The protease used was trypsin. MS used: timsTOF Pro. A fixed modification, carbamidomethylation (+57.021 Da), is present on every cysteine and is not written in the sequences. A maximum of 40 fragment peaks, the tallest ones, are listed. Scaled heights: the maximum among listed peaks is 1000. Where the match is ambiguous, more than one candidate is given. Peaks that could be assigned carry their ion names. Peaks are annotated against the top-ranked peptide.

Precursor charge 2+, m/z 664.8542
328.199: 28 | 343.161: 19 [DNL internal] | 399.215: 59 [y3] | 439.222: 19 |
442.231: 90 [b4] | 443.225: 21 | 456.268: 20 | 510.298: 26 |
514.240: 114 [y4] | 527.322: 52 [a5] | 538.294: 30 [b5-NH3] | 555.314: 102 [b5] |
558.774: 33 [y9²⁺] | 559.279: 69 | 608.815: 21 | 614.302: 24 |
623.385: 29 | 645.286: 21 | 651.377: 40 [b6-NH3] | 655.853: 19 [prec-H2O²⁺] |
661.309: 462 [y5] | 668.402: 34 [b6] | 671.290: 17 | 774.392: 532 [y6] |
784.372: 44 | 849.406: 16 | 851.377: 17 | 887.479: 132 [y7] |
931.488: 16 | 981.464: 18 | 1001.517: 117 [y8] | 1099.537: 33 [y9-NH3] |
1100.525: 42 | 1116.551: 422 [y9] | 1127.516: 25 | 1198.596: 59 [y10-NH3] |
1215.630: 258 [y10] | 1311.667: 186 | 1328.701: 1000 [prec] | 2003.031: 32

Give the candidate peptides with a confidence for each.
IVDNLLFDSHR
Certainty: very strong, 99%
Runners-up: none